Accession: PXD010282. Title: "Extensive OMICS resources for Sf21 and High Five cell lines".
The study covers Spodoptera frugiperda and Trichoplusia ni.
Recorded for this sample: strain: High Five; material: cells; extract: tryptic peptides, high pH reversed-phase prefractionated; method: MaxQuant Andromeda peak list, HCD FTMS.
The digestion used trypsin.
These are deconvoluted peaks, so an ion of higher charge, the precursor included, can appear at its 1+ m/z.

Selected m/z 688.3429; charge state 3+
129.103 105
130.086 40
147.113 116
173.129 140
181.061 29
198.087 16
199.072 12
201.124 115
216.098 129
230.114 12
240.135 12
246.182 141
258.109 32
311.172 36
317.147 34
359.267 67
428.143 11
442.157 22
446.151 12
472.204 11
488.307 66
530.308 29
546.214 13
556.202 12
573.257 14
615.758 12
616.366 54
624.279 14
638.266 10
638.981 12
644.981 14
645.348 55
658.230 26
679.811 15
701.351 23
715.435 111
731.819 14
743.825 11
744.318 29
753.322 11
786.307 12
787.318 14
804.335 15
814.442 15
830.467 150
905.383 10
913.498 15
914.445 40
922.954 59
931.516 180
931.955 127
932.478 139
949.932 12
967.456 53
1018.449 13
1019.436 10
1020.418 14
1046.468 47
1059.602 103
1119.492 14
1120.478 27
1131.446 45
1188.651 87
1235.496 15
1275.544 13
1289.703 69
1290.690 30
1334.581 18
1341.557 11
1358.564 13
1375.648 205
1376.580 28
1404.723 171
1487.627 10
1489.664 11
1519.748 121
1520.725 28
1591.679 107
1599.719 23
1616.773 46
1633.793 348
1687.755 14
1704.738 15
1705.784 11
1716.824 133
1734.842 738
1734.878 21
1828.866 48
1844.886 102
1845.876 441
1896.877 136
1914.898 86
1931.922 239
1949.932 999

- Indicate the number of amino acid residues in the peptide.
  18 residues.

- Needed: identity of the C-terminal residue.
  Lysine, i.e. K.

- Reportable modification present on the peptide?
  No modifications to list.

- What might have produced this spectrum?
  {"ISQTNDDTEKTDVQEIVK": "99%"}

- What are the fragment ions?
  129.103 y1-H2O
130.086 y1-NH3
147.113 y1
173.129 a2
198.087 int(SQ-H2O)
201.124 b2
216.098 int(SQ)
230.114 int(QT)
246.182 y2
258.109 int(QE)
311.172 b3-H2O
317.147 int(SQT)
359.267 y3
446.151 int(TNDD)
472.204 int(DVQE)
488.307 y4
530.308 y9++
616.366 y5
645.348 y11++
715.435 y6
830.467 y7
913.498 y8-H2O
922.954 y16-H2O++
931.516 y8
931.955 y16++
1059.602 y9
1188.651 y10
1289.703 y11
1404.723 y12
1519.748 y13
1616.773 y14-NH3
1633.793 y14
1704.738 b15
1716.824 y15-H2O
1734.842 y15
1844.886 y16-H2O
1845.876 y16-NH3
1931.922 y17-H2O
1949.932 y17

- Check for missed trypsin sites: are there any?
  1, on the C-terminal side of K10.

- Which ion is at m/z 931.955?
  m/z 931.955 is due to y16++, that is, the last 16 residues (QTNDDTEKTDVQEIVK), charge 2+.